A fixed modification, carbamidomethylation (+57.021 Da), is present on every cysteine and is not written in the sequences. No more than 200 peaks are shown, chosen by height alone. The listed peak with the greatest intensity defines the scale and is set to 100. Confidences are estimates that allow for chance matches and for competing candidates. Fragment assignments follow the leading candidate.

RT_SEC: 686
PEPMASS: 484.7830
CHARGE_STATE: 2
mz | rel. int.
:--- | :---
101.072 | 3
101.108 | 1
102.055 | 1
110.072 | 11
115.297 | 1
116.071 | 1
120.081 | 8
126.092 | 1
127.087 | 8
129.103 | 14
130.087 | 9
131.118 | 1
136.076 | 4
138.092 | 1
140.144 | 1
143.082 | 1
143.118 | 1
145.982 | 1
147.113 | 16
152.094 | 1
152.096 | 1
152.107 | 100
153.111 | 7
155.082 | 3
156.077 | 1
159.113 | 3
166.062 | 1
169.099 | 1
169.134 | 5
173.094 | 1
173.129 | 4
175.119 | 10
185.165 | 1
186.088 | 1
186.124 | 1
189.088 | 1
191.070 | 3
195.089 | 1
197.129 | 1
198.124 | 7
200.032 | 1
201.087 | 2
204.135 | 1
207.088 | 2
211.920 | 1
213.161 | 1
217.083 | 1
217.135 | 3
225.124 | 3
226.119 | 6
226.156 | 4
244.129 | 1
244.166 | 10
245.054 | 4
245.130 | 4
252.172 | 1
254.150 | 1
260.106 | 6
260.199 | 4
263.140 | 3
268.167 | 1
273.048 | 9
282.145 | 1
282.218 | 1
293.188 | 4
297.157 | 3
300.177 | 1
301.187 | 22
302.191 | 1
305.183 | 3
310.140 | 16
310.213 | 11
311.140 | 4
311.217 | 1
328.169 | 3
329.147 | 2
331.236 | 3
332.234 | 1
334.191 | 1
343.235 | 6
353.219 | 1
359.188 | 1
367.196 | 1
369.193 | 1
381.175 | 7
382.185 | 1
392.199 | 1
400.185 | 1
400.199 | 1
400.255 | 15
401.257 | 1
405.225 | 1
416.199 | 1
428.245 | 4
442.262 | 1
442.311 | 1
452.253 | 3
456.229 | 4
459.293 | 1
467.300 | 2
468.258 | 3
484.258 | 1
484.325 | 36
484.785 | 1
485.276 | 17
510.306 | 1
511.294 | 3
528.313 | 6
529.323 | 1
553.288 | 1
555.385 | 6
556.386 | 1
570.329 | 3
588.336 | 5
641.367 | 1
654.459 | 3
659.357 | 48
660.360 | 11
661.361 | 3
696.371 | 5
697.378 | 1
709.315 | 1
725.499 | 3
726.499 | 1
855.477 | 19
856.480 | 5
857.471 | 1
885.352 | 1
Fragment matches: 147.11: y1 +K, 244.17: y2 +P, 301.19: y3 +G, 400.26: y4 +V, 528.31: y5 +Q, 659.36: y6 +M, 855.48: y7 +K(cr), 428.25: y7++, 310.21: b2 +LK(cr), 129.10: y1-H2O, 130.09: y1-NH3, 226.16: y2-H2O, 293.19: b2-NH3, 282.22: a2, 484.79: precursor++, 254.15: int(VGP), 416.20: int(MQVG), 456.23: int(K(cr)MQ), 101.07: immonium Q, 101.11: immonium K, 302.19: y3 M+1, 311.22: b2 M+1, 401.26: y4 M+1, 660.36: y6 M+1, 661.36: y6 M+2, 856.48: y7 M+1
Leading candidate: LK(cr)MQVGPK
ID confidence: 99%
Chemical formula: C44H77N11O11S | Monoisotopic mass: 967.5525 Da | Bonds covered: 7 of 7 | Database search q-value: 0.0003

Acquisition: The sample material stems from Escherichia coli. Conditions of this sample: material: whole-cell protein; genotype: wild type; extract: crotonyl-lysine peptide enrichment. Cleavage enzyme: trypsin. Instrument used: Q Exactive. Fragmentation used: HCD.